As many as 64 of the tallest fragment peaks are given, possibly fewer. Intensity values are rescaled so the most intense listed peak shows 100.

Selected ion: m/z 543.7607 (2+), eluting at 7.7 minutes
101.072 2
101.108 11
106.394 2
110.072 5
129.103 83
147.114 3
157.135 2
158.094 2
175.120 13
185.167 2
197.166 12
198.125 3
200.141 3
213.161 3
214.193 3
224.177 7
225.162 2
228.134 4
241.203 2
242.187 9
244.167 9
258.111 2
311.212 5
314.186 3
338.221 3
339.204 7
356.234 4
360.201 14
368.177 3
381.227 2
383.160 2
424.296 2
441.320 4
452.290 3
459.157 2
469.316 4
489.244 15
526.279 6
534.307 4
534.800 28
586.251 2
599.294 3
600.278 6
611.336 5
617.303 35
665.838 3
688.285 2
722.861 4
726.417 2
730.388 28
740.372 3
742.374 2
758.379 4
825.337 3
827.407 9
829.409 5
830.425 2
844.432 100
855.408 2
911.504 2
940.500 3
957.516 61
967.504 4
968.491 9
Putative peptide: QESMMVHPK
Assignment confidence: probable, 90%
Competing matches: -
Molecular formula: C45H75N13O14S2
Theoretical neutral mass: 1085.4998 Da
Cleavages seen: 6 of 8
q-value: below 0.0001
Source protein: Aldehyde oxidase and xanthine dehydrogenase, a/b hammerhead domain protein (DEACI_0286, A0A8S0WR06)
Protein's organism: Acididesulfobacillus acetoxydans
Identified fragments: 101.072 is a1; 101.108 is imm K; 110.072 is imm H; 129.103 is y1-H2O; 147.114 is y1; 244.167 is y2; 258.111 is b2; 381.227 is y3; 459.157 is b4-NH3; 611.336 is y5; 688.285 is b6-H2O; 742.374 is y6; 825.337 is b7-H2O; 829.409 is y7
Probably mixed in: KLNLQEGQR (2+, m/z 543.31): 175.120 is y1; 242.187 is b2; 360.201 is y3; 469.316 is b4; 489.244 is y4; 617.303 is y5; 726.417 is b6; 730.388 is y6; 844.432 is y7; 911.504 is b8; 957.516 is y8

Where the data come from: The sample is from Acididesulfobacillus acetoxydans. Recorded for this sample: strain: DSM 29876; material: cells; medium: anoxic basal medium with glycerol and yeast extract; time: mid-exponential phase; treatment: nitrate as electron acceptor (20 mM nitrate). The digestion used trypsin. The peptide ions were fragmented by HCD; the mass spectrometer was Orbitrap Exploris 480.